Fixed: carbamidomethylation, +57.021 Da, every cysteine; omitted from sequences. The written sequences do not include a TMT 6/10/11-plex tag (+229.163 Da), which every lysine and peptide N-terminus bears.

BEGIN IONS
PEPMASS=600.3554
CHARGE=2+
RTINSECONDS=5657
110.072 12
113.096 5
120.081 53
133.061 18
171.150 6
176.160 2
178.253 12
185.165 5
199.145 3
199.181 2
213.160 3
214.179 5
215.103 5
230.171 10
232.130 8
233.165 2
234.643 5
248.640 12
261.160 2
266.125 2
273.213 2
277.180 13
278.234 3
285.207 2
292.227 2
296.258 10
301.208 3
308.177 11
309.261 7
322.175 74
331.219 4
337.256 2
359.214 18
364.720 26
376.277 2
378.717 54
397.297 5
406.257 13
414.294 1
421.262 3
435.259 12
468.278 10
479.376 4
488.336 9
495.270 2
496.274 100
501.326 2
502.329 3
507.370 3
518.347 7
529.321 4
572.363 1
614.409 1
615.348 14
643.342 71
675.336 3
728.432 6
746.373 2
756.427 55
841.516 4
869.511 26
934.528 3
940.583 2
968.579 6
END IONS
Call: EHFLLVVN
How sure: confident
Could also be: -
Modifications: only the fixed ones | Theoretical neutral mass: 1198.6913 Da | Mass error: +4.1 ppm | Protein match: Aminomethyltransferase (gcvT, B8FT33) | Order not fixed by the main ion series: none
Annotation: 110.072 (H immonium), 120.081 (F immonium), 133.061 (y1), 171.150 (int(VV-28)), 185.165 (int(LV-28)), 199.145 (int(VV)), 213.160 (int(LV)), 215.103 (y2-17), 230.171 (whole tag), 232.130 (y2), 233.165 (int(FL-28)), 261.160 (int(FL)), 331.219 (a1), 359.214 (b1), 378.717 (b4^2), 435.259 (b5^2), 468.278 (a2), 496.274 (b2), 615.348 (a3), 643.342 (b3), 728.432 (a4), 756.427 (b4), 841.516 (a5), 869.511 (b5), 940.583 (a6), 968.579 (b6)

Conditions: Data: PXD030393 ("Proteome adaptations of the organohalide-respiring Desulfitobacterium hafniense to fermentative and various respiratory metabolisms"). Species: Desulfitobacterium hafniense DCB-2. Sample conditions: strain: DCB-2; material: cells; extract: OFF-Gel peptide fraction; fraction: 04. Cleavage enzyme: trypsin. Instrument: Orbitrap Fusion Lumos, HCD.